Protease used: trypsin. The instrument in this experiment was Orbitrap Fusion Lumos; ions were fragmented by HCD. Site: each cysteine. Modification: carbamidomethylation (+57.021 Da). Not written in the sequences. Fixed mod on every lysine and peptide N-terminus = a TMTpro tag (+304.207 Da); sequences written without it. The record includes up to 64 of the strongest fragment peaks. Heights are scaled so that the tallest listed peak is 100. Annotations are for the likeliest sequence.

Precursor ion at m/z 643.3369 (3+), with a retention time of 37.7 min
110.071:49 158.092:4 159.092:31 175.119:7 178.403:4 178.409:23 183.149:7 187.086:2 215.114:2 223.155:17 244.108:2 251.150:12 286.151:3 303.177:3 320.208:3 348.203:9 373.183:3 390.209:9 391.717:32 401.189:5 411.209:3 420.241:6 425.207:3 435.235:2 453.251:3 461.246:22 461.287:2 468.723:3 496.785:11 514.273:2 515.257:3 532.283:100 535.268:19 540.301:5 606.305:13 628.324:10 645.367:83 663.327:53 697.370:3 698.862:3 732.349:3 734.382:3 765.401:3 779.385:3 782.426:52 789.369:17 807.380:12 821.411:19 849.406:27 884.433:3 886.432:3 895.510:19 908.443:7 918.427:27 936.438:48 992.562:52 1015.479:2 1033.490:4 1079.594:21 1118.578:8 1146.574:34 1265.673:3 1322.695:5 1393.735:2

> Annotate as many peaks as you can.
110.07 immonium H, 158.09 y1-NH3, 159.09 immonium W, 175.12 y1, 215.11 y2-NH3, 223.16 internal LH-CO, 244.11 internal GW, 251.15 internal LH, 286.15 y3-NH3, 303.18 y3, 348.20 internal PLH, 373.18 y4-NH3, 390.21 y4, 391.72 y8 2+, 420.24 b1, 435.24 internal SPLH, 461.25 y5, 461.29 internal PLHI, 496.79 y10 2+, 514.27 y6-H2O, 515.26 y6-NH3, 532.28 y6, 535.27 b2, 540.30 y11 2+, 606.31 b3, 645.37 y7, 663.33 b4, 697.37 y14 2+, 698.86 b10 2+, 734.38 b11 2+, 765.40 y8-NH3, 782.43 y8, 821.41 a5, 849.41 b5, 895.51 y9, 908.44 a6, 918.43 b6-H2O, 936.44 b6, 992.56 y10, 1015.48 b7-H2O, 1033.49 b7, 1079.59 y11, 1118.58 a8, 1146.57 b8, 1265.67 y12, 1322.70 y13, 1393.74 y14

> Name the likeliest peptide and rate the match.
1. DDAGWSPLHIAASAGR [0.99]

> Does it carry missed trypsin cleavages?
None present.

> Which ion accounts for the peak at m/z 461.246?
m/z 461.246 is due to y5, that is, the last 5 residues (ASAGR), charge 1+.

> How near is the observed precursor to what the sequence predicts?
The m/z calculates to 643.3364, so the error is +0.8 ppm.

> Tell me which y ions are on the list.
y1, y3, y4, y5, y6, y7, y8, y9, y10, y11, y12, y13 and y14.